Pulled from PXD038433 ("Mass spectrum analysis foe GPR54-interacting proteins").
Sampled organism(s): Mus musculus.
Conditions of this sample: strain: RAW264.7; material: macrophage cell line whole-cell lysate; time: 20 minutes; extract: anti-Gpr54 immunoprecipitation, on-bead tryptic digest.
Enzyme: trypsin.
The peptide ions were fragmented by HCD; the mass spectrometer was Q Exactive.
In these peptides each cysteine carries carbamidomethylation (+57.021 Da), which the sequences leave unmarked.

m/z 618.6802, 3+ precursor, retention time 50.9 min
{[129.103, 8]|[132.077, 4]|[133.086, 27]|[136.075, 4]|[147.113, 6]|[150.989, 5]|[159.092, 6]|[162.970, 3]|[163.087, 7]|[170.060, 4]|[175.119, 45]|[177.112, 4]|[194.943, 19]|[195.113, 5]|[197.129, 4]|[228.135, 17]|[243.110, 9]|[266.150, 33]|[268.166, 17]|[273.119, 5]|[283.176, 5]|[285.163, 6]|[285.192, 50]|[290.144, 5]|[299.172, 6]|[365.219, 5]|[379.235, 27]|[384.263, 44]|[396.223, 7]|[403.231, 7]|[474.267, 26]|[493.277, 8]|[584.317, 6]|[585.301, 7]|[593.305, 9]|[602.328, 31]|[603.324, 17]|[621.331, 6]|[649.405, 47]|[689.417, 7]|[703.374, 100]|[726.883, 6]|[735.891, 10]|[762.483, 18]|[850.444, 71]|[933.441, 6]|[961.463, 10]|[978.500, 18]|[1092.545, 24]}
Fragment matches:
  129.103 a1
  175.119 y1
  195.113 internal PP
  197.129 internal VP
  228.135 internal IN
  243.110 internal NQ
  266.150 internal PPA
  268.166 b2-NH3
  273.119 y2-NH3
  285.192 b2
  290.144 y2
  299.172 internal AIN
  365.219 internal VPPA
  379.235 internal PPAI
  384.263 b3
  396.223 internal PAIN
  403.231 y3
  474.267 y4
  493.277 internal PPAIN
  584.317 y5-H2O
  585.301 y5-NH3
  602.328 y5
  603.324 y10²⁺
  649.405 b6
  703.374 y6
  726.883 y13-H2O²⁺
  735.891 y13²⁺
  762.483 b7
  850.444 y7
  961.463 y8-NH3
  978.500 y8
  1092.545 y9
What it could be:
#1 [+43.0058]-LKVPPAINQFTQALDR, probable, 85%
#2 another sequence or form, unlikely, 15%
Mods: carbamylation on the N-terminus
Molecular formula: C83H136N24O24
Bonds covered: 12 of 15
Observed mass: 1853.019 Da
Residues the ladder does not order: L1-K2, P4-A6